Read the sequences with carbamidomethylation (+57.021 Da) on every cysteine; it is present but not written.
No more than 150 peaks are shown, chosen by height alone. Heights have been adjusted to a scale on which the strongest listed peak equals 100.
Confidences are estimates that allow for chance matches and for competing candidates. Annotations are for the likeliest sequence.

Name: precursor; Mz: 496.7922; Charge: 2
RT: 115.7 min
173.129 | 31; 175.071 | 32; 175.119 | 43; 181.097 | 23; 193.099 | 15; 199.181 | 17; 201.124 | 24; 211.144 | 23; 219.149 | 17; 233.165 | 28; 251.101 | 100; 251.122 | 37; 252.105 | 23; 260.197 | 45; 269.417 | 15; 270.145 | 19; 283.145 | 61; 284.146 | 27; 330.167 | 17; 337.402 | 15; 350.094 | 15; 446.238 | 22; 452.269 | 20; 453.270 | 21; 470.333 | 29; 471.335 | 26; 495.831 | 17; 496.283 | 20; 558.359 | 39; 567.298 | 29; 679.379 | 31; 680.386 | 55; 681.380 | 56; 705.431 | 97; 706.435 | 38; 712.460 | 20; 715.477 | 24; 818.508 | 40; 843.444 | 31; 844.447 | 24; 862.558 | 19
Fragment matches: 260.197 -> y(2); 558.359 -> y(5); 705.431 -> y(6); 818.508 -> y(7); 453.270 -> y(8)^2; 175.071 -> b(2); 270.145 -> b(3)-18; 446.238 -> internal-LFNA; 706.435 -> y(6)+i
Leading candidate: SSLFNALLK (99%)
PTMs: none
Chemical formula: C46H77N11O13
Theoretical neutral mass: 991.5702 Da
Backbone bonds with an ion: 5 of 8
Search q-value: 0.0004
Taxon: Aquifex aeolicus
Neutral mass: 991.570 Da

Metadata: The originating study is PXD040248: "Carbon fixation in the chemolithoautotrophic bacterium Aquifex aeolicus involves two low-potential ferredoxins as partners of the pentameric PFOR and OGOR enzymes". The sample material stems from Aquifex aeolicus. Shotgun proteomic profiling of the chemolithoautotrophic hyperthermophile Aquifex aeolicus grown on hydrogen, thiosulfate and CO2, to check which carbon fixation enzymes (reverse TCA cycle, putative Wood-Ljungdahl-like pathway) are produced. These two runs are duplicate total-protein extracts prepared with the S-Trap method; there is no experimental contrast. The sample: strain: VF5; material: cells; medium: SME mineral medium with H2/CO2 and thiosulfate; time: late exponential phase; extract: soluble fraction. Proteins were digested with trypsin. Spectra from Q Exactive, fragmentation method HCD.